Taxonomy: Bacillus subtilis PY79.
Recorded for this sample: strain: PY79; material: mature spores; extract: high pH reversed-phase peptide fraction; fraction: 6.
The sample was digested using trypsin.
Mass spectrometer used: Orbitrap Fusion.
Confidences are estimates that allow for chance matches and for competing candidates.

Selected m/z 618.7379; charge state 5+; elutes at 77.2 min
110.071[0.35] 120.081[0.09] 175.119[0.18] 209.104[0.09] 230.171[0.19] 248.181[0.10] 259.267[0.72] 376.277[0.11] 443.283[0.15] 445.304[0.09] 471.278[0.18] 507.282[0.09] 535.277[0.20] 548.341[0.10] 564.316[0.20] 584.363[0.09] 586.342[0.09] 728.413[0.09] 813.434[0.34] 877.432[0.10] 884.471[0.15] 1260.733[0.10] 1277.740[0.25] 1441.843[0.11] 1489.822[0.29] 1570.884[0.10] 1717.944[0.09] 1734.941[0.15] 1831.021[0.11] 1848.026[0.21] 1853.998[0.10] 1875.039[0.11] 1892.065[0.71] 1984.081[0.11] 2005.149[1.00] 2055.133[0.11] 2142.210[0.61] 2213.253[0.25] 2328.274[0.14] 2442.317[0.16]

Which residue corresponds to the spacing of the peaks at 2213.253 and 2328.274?
A difference of 115.021 is observed; it matches aspartate (D), residue mass 115.027.

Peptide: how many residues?
The peptide has 22 residues.

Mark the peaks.
immonium H at 110.071 | immonium F at 120.081 | y1 at 175.119 | internal-AH at 209.104 | tag ion at 230.171 | b3-CH4SO at 471.278 | a3 at 507.282 | b3 at 535.277 | y4 at 564.316 | b4-CH4SO at 584.363 | b6-CH4SO at 813.434 | b6 at 877.432 | b7-CH4SO at 884.471 | y8 at 1277.740 | y10 at 1489.822 | y13-NH3 at 1875.039 | y13 at 1892.065 | y14 at 2005.149 | y15 at 2142.210 | y16 at 2213.253 | y17 at 2328.274 | y18 at 2442.317

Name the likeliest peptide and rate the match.
[TMT6plex]-GM[Oxidation]TLNDAHIFVRPDQIK[TMT6plex]DEFIR
Estimated confidence: almost certain, 99%

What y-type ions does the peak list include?
y1, y4, y8, y10, y13, y14, y15, y16, y17 and y18.

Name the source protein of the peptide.
Threonine--tRNA ligase 1 (thrS, P18255), residues 382 to 403.

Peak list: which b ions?
b3 and b6.

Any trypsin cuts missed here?
Yes, 1: after K17.